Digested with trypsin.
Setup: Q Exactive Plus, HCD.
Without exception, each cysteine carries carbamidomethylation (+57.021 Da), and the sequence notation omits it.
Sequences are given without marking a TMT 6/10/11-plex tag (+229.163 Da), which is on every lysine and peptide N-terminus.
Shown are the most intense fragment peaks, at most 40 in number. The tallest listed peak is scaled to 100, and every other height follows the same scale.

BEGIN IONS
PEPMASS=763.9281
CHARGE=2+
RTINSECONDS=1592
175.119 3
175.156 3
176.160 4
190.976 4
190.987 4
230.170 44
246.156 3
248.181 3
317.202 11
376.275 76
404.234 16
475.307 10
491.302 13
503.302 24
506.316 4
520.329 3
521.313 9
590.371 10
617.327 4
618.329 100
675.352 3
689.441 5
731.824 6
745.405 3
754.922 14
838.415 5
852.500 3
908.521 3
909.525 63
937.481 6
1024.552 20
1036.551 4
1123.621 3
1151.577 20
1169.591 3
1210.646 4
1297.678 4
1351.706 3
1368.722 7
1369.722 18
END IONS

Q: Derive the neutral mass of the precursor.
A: The value is 1525.842 Da, the product of (m/z − 1.00728) and 2.

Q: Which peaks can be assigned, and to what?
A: 230.170 = tag ion | 317.202 = b1 | 376.275 = y1 | 404.234 = b2 | 475.307 = a3 | 491.302 = y2 | 503.302 = b3 | 590.371 = y3 | 618.329 = b4 | 675.352 = b5 | 689.441 = y4 | 754.922 = precursor-H2O(2+) | 838.415 = b6 | 852.500 = y5 | 909.525 = y6 | 937.481 = b7 | 1024.552 = y7 | 1036.551 = b8 | 1123.621 = y8 | 1151.577 = b9 | 1210.646 = y9

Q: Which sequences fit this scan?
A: SSVN[+0.9840]GYVVDK, 99%

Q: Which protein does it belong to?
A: 1,4-alpha-glucan branching enzyme GlgB (glgB, A0A6M4X8Z9), residues 102 to 111.

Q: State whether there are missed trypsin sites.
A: No, none.

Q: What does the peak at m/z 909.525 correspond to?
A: m/z 909.525 is labelled y6, which refers to the last 6 residues (GYVVDK), charge 1+.